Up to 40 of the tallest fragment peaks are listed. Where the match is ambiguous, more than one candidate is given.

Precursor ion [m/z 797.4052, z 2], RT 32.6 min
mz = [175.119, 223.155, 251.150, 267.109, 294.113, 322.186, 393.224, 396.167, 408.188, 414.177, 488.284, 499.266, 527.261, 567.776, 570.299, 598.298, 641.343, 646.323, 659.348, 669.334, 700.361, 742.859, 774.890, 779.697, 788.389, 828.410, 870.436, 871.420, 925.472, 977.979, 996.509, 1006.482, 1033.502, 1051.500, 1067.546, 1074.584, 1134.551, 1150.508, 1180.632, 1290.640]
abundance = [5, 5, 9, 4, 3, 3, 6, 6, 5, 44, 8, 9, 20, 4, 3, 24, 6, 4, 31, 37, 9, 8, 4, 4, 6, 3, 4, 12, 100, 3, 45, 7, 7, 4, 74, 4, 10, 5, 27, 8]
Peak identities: y1 (175.119), y4 (488.284), y6 (700.361), y8 (925.472), y9 (996.509), y10 (1067.546), y11 (1180.632), y12^2 (659.348), b3 (414.177), b4 (527.261), b5 (598.298), b6 (669.334), b3-H2O (396.167), a4 (499.266), a5 (570.299), a6 (641.343), internal HL-CO (223.155), internal HL (251.150), internal EH (267.109), internal HLA (322.186), internal HLAA (393.224)
Peptide: FEHLAAPQPDEIAR
Conf.: 99%
Modifications: none | Error: +0.7 ppm | Explained intensity: 82% | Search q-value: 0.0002 | Neutral mass: 1592.796 Da

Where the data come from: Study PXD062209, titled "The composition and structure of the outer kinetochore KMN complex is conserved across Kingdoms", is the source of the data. Sample: Arabidopsis thaliana. Sample conditions: material: cell suspension culture; extract: GSrhino affinity purification, on-bead digest. The digest was prepared with trypsin. Source instrument: Q Exactive.